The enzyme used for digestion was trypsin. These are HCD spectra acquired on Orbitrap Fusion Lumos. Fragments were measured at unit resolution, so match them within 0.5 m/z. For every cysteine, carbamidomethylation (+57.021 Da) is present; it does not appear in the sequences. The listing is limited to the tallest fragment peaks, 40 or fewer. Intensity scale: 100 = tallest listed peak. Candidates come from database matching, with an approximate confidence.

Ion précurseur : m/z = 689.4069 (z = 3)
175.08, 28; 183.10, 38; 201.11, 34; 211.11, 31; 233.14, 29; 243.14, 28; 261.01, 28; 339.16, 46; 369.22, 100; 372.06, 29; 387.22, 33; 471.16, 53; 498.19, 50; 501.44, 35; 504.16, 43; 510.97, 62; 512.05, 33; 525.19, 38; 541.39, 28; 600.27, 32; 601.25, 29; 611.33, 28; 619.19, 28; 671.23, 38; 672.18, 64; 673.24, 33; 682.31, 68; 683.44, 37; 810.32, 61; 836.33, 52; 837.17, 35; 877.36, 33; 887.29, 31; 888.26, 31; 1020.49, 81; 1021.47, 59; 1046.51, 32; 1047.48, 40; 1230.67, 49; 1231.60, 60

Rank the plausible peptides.
LEGVLGPAVPLPLQALEPPR
Match confidence: 99%

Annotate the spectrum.
mz,ion
175.08,y1
369.22,y3
498.19,y4
611.33,y5
682.31,y6
810.32,y7
1020.49,y9
510.97,y9^2
1230.67,y11
243.14,b2
836.33,b9
1046.51,b11
683.44,y6 isotope
837.17,b9 isotope
1021.47,y9 isotope

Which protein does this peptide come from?
PGC-1 and ERR-induced regulator in muscle protein 1 (PERM1, Q5SV97), residues 670 to 689.

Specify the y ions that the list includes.
y1, y3, y4, y5, y6, y7, y9 and y11.

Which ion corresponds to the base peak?
m/z 369.22: y3, the last 3 residues (PPR), charge 1+.

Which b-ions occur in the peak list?
b2, b9 and b11.